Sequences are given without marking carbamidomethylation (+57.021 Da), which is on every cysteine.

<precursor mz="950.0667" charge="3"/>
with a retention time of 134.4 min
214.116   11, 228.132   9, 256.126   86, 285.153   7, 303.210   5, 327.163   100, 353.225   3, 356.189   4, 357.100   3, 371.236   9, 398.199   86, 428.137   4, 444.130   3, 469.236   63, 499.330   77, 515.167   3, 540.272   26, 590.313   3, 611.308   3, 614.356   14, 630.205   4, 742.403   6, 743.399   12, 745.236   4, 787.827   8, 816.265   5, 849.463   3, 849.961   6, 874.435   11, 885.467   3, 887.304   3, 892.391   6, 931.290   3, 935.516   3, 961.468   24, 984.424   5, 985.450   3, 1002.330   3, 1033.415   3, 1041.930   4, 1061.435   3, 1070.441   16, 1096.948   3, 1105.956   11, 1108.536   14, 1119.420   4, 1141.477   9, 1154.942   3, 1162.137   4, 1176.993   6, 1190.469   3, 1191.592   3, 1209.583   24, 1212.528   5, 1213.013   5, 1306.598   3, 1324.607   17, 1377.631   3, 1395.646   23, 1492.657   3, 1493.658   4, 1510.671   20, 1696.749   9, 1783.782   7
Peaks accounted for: 303.21 (y2), 499.33 (y4), 614.36 (y5), 743.40 (y6), 874.44 (y7), 961.47 (y8), 1108.54 (y9), 1209.58 (y10), 1324.61 (y11), 1395.65 (y12), 1510.67 (y13), 1696.75 (y14), 1783.78 (y15), 892.39 (y15 2+), 1119.42 (y19 2+), 1154.94 (y20 2+), 1190.47 (y21 2+), 256.13 (b3), 327.16 (b4), 398.20 (b5), 469.24 (b6), 540.27 (b7), 611.31 (b8), 1306.60 (y11-H2O), 1377.63 (y12-H2O), 1492.66 (y13-H2O), 984.42 (y17-H3PO4 2+), 1041.93 (y18-H3PO4 2+), 1070.44 (y19-H3PO4 2+), 1105.96 (y20-H3PO4 2+), 1141.48 (y21-H3PO4 2+), 1176.99 (y22-H3PO4 2+), 228.13 (a3), 214.12 (AAA internal), 285.15 (AAAA internal), 353.23 (PVR internal), 1493.66 (y13-H2O M+1)
ID: [+42.0106]-AAAAAAAAGDS[+79.9663]DSWDADTFSMEDPVRK (almost certain, 99%)
Theoretical neutral mass: 2847.1695 Da; Precursor mass error: +3.1 ppm; Protein match: Eukaryotic translation initiation factor 3 subunit J (Eif3j, A0JPM9)

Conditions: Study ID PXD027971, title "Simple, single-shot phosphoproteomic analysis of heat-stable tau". The study covers Macaca mulatta and Rattus norvegicus. Proteins were digested with trypsin. MS instrument: Q Exactive.